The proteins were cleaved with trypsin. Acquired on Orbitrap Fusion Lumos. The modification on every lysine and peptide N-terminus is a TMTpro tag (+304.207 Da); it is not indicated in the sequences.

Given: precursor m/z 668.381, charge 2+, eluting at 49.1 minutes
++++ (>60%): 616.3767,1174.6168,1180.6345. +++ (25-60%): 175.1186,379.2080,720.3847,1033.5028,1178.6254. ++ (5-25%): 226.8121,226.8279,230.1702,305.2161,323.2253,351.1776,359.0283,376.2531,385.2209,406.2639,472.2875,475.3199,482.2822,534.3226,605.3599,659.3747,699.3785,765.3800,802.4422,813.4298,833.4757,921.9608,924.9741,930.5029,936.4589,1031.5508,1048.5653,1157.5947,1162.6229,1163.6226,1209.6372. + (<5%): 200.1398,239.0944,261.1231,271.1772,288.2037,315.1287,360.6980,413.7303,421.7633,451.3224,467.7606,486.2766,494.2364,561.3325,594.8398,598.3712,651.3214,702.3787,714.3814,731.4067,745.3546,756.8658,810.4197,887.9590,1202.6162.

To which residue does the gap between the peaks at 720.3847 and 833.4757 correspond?
The match is leucine or isoleucine (L/I): gap 113.0910, residue mass 113.0841.

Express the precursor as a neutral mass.
Using (m/z − 1.00728) × 2, the mass is 1334.747 Da.

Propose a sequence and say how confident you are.
TQADLTNLR
Conf.: secure, 99%
Not ruled out: none found

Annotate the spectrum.
| m/z | ion |
|---|---|
| 616.3767 | y5+ |
| 720.3847 | b4+ |
| 175.1186 | y1+ |
| 833.4757 | b5+ |
| 1048.5653 | b7+ |
| 930.5029 | y8+ |
| 605.3599 | b3+ |
| 406.2639 | b1+ |
| 534.3226 | b2+ |
| 659.3747 | prec-H2O++ |
| 385.2209 | y3-NH3+ |
| 305.2161 | intact tag |
| 802.4422 | y7+ |
| 288.2037 | y2+ |
| 598.3712 | y5-H2O+ |
| 731.4067 | y6+ |
| 315.1287 | internal-QAD |
| 714.3814 | y6-NH3+ |
| 271.1772 | y2-NH3+ |
| 702.3787 | b4-H2O+ |